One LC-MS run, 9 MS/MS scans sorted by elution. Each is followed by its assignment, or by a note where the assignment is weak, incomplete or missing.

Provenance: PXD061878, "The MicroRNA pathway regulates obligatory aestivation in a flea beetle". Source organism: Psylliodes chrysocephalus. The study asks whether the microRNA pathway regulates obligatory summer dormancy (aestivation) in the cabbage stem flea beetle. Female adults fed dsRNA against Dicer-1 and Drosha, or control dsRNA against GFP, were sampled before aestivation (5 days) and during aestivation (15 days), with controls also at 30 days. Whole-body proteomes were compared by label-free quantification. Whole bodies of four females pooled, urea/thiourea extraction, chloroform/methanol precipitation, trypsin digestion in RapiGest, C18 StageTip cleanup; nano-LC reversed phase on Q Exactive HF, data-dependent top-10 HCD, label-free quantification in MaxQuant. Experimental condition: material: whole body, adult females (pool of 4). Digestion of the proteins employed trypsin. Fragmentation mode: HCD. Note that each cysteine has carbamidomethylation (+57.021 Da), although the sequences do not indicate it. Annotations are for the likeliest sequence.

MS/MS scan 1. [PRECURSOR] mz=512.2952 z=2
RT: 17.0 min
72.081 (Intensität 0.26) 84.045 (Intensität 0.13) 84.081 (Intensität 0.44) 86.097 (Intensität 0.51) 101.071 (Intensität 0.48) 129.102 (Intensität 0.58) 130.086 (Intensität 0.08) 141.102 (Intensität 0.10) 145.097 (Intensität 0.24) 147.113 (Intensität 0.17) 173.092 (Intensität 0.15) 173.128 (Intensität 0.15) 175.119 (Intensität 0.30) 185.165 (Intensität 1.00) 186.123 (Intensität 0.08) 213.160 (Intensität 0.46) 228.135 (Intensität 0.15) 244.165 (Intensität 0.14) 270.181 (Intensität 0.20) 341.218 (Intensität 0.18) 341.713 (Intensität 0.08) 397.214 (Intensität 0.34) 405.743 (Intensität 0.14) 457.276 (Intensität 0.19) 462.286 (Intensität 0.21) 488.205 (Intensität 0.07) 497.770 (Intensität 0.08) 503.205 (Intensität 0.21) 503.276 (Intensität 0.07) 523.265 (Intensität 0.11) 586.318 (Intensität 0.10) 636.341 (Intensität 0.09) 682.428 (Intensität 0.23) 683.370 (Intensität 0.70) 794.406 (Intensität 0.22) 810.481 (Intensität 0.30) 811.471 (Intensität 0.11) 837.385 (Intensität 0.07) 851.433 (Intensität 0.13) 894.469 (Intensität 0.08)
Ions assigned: 147.113 (y1); 244.165 (y2); 586.318 (y6); 683.370 (y7); 213.160 (b2); 341.218 (b3); 129.102 (y1-H2O); 130.086 (y1-NH3); 794.406 (y8-NH3); 397.214 (y8-H2O^2); 185.165 (a2); 228.135 (int(VQ)); 72.081 (immonium V); 84.045 (immonium Q-NH3); 84.081 (immonium K-NH3); 86.097 (immonium L/I); 101.071 (immonium Q)
Interpretation: IVQPGPSTPK 0.90
Elemental formula: C46H78N12O14
Mass error: -0.2 ppm
Source protein: Cytokine-like nuclear factor N-PAC (PSYICH_LOCUS3594, A0A9P0GAM1)
Stretches of unproven order: I1-V2, G5-T8

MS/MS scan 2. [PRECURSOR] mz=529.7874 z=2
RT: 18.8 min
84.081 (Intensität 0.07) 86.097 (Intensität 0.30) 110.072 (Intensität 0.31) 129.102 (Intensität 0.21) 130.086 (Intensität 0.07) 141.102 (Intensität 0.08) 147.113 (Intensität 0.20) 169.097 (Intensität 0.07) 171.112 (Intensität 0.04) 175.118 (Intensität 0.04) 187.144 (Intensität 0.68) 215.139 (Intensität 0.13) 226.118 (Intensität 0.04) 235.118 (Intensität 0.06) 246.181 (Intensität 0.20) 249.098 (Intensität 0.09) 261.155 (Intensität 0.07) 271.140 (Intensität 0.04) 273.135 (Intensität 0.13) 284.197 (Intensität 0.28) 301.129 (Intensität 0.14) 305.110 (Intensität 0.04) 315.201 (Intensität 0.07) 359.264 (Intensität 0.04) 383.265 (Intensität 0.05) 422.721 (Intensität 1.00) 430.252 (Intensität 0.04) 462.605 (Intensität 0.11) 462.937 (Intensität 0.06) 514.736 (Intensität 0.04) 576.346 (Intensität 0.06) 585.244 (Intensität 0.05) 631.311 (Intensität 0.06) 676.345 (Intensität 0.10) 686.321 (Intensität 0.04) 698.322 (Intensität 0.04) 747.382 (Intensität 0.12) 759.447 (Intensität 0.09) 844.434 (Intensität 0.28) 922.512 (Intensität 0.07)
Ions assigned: 147.113 (y1); 676.345 (y5); 747.382 (y6); 844.434 (y7); 422.721 (y7^2); 215.139 (b2); 129.102 (y1-H2O); 130.086 (y1-NH3); 187.144 (a2); 284.197 (a3); 141.102 (int(PA-CO)); 169.097 (int(PA)); 585.244 (int(PACQQ)); 84.081 (immonium K-NH3); 86.097 (immonium L/I)
Interpretation: TIPACQQLK 0.80; or none of these 0.20

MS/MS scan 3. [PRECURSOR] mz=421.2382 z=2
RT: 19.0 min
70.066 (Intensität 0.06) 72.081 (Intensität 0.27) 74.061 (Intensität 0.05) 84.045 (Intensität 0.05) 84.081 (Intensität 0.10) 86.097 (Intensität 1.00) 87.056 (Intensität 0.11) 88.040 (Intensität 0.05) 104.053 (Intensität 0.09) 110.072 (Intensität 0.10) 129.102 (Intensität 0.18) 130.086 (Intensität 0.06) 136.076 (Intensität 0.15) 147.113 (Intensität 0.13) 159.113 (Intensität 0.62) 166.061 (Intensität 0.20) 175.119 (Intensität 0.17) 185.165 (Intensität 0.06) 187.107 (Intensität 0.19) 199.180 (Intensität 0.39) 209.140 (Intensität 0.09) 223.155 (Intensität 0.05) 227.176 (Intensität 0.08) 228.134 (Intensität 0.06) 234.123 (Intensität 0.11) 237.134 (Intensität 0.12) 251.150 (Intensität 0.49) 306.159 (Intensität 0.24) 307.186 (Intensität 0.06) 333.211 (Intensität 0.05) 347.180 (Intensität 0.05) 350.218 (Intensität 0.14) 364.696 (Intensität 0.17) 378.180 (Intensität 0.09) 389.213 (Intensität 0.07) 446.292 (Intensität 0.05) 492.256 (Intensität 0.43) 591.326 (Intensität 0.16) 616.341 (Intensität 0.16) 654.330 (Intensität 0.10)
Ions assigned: 175.119 (y1); 492.256 (y4); 591.326 (y5); 364.696 (y6^2); 251.150 (b2); 350.218 (b3); 378.180 (y3-NH3); 223.155 (a2); 209.140 (int(HV-CO)); 237.134 (int(HV)); 70.066 (immonium P); 72.081 (immonium V); 86.097 (immonium L/I); 110.072 (immonium H); 136.076 (immonium Y)
Interpretation: IHVPGYR 0.70; or none of these 0.30

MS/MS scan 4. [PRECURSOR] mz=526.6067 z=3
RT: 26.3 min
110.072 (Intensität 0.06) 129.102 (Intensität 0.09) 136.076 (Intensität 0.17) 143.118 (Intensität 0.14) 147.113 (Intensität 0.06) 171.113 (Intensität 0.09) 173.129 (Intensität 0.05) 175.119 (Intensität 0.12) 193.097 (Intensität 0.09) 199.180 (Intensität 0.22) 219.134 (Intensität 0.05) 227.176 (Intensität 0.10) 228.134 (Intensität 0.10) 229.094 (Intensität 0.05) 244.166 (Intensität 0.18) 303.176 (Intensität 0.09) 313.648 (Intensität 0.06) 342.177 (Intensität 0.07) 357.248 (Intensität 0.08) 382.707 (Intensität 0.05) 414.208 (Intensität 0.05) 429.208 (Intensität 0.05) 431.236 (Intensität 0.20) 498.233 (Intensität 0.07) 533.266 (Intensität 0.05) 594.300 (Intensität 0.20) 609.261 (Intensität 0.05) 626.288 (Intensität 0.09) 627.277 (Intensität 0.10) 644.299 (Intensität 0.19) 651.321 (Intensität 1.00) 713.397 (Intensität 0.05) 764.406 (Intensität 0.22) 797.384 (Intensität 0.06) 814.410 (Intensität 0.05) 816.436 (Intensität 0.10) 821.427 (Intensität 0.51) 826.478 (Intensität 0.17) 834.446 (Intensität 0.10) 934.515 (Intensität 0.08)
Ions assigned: 147.113 (y1); 764.406 (y6); 382.707 (y6^2); 934.515 (y8); 229.094 (b2); 414.208 (b4); 644.299 (b6); 814.410 (b8); 129.102 (y1-H2O); 626.288 (b6-H2O); 627.277 (b6-NH3); 313.648 (b6-H2O^2); 797.384 (b8-NH3); 429.208 (int(NKGE))
Interpretation: NNKGETGIFEVIEK 0.45; or none of these 0.55

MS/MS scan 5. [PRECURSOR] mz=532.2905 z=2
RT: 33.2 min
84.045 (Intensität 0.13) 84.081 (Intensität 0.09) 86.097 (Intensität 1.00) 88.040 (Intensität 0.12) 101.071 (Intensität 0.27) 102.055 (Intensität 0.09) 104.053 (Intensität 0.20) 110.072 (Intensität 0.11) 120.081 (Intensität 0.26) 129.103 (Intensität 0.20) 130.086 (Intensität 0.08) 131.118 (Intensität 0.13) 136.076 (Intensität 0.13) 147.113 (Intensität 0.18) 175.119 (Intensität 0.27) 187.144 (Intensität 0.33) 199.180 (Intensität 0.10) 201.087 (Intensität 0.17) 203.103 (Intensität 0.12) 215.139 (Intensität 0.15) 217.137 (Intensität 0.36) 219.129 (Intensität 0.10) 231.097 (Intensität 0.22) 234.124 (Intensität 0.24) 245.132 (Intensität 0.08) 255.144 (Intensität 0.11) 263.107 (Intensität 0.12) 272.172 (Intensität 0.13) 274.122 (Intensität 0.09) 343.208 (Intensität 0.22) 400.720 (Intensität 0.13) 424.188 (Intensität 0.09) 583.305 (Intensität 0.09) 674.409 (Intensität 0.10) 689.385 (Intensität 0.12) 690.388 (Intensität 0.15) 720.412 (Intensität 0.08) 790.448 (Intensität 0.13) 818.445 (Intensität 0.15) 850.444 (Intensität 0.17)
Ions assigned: no ion series assigned
Interpretation: none found

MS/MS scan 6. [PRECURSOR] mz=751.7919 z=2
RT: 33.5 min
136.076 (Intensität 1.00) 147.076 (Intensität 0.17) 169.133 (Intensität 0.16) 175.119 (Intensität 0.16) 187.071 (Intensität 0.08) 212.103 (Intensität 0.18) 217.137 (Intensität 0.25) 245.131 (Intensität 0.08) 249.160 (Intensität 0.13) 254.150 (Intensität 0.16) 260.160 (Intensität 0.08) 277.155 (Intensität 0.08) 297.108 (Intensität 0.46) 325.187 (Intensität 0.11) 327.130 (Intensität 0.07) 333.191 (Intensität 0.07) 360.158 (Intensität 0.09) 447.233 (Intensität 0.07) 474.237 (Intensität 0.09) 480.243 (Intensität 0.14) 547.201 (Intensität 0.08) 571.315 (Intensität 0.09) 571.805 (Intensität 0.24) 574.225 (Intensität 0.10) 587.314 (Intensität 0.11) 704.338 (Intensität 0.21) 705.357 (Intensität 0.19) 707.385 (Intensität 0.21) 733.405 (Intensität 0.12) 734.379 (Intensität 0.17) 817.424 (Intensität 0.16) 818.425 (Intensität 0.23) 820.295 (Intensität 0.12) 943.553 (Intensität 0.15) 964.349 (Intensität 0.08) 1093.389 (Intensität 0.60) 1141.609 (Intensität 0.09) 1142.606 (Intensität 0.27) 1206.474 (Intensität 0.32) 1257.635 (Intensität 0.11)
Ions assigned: 297.108 (y2); 574.225 (b5); 820.295 (b7); 964.349 (b9); 1093.389 (b10); 547.201 (b10^2); 1206.474 (b11); 136.076 (immonium Y)
Interpretation: SYHDAMDSGELYD 0.85; or none of these 0.15
Elemental formula: C63H87N15O26S
Mass error: +1.7 ppm
Source protein: T-complex protein 1 subunit alpha (PSYICH_LOCUS13950, A0A9P0D6S4)
Stretches of unproven order: S1-A5, M6-D7, S8-G9, Y12-D13

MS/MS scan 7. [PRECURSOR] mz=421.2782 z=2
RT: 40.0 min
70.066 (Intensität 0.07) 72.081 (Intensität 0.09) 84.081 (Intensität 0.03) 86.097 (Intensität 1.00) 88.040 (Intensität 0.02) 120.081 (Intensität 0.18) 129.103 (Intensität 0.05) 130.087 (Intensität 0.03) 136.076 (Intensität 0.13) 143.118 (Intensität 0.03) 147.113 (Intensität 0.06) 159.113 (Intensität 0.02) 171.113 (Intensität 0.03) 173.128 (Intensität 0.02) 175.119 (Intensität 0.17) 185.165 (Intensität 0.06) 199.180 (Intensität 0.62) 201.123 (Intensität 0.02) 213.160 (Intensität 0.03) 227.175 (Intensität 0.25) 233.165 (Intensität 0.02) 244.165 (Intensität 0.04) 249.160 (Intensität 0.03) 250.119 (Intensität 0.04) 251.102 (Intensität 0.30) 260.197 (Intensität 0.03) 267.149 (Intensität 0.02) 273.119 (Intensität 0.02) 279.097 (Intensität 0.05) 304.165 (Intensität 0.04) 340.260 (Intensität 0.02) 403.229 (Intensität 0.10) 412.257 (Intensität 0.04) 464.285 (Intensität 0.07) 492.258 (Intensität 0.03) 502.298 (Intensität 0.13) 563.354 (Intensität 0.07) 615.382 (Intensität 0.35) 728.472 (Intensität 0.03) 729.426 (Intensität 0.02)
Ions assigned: 175.119 (y1); 403.229 (y3); 502.298 (y4); 615.382 (y5); 728.472 (y6); 227.175 (b2); 340.260 (b3); 273.119 (y2-NH3); 199.180 (a2); 185.165 (int(LV-CO)); 213.160 (int(LV)); 72.081 (immonium V); 86.097 (immonium L/I); 88.040 (immonium D)
Interpretation: IILVIDR 0.35; or IIIVLDR 0.35; or IILQNLK 0.10; or none of these 0.20

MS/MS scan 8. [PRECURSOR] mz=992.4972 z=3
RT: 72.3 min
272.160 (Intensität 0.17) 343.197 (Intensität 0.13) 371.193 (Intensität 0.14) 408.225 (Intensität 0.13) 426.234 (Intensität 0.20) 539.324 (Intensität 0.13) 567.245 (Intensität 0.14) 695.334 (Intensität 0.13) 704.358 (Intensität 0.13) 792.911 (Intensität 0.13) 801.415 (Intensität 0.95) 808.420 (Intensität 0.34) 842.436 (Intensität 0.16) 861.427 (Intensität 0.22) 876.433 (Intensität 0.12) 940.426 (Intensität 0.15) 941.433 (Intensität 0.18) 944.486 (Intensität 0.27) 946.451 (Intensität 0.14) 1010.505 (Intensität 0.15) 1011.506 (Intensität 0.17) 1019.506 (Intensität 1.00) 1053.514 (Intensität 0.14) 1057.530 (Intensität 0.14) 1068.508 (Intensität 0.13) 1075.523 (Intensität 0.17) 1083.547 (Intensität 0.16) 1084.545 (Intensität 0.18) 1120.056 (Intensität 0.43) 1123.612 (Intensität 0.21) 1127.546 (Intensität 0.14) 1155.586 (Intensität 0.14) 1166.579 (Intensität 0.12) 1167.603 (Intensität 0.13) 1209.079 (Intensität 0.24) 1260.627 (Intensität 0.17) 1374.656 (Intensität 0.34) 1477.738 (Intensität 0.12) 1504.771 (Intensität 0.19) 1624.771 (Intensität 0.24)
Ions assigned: 704.358 (y5); 1504.771 (y12); 801.415 (y13^2); 1084.545 (y18^2); 695.334 (b6); 808.420 (b7); 1260.627 (b11); 1374.656 (b12); 792.911 (y13-NH3^2); 1075.523 (y18-H2O^2); 1127.546 (b20-H2O^2); 567.245 (int(PPEEN))
Interpretation: ILESDHLPPEENPPFNTELVWEIEK 0.90
Elemental formula: C136H203N31O44
Mass error: +3.3 ppm
Source protein: DUF3668 domain-containing protein (PSYICH_LOCUS2046, A0A9P0G7S9)
Stretches of unproven order: I1-H6, P8-E11, P14-V20, W21-K25

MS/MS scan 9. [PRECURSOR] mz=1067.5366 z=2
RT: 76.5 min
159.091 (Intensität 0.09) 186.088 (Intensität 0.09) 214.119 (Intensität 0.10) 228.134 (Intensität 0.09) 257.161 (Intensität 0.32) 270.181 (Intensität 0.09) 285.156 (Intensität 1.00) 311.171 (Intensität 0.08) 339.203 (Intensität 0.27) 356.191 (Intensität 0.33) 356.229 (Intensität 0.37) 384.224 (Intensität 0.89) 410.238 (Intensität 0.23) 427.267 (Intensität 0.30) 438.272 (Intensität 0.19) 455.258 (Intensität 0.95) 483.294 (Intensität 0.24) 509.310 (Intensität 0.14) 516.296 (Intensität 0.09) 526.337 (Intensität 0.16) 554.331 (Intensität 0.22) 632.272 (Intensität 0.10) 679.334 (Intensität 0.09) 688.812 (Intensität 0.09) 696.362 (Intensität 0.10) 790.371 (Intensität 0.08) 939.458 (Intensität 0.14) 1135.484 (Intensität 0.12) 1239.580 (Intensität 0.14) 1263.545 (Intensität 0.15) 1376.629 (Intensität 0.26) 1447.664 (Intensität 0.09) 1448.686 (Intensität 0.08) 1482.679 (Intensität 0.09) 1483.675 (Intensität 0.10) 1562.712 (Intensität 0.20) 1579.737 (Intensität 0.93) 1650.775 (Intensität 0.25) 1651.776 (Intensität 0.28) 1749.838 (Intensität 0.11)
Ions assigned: no ion series assigned
Interpretation: unknown